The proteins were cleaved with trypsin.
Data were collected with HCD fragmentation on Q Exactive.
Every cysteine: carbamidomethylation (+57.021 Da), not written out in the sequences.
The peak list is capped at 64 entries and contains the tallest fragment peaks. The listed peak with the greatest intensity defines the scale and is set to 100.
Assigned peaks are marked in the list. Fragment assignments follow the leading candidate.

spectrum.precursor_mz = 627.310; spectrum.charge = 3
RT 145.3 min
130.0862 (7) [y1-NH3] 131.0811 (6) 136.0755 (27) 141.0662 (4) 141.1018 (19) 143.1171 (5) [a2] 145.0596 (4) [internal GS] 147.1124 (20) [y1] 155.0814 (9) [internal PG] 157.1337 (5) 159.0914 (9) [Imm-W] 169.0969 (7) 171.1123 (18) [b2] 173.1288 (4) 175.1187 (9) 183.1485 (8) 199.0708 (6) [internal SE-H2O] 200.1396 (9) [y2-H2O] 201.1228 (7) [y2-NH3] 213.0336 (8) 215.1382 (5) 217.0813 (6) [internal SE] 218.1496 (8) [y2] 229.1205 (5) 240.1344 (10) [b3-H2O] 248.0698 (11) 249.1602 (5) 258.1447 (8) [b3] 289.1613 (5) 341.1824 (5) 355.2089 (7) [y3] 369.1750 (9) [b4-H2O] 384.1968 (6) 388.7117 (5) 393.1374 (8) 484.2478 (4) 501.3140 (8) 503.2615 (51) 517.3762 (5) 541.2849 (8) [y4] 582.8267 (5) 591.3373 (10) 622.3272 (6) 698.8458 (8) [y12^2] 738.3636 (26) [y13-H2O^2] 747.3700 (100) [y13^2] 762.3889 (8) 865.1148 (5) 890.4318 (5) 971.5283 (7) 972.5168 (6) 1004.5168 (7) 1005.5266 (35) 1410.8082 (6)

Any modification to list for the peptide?
No, none to report.

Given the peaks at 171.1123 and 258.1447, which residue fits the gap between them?
The residue matching the gap of 87.0324 is serine (S), residue mass 87.0320.

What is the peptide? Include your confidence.
LGSEPPGTTEEQLWHAK, probability 99%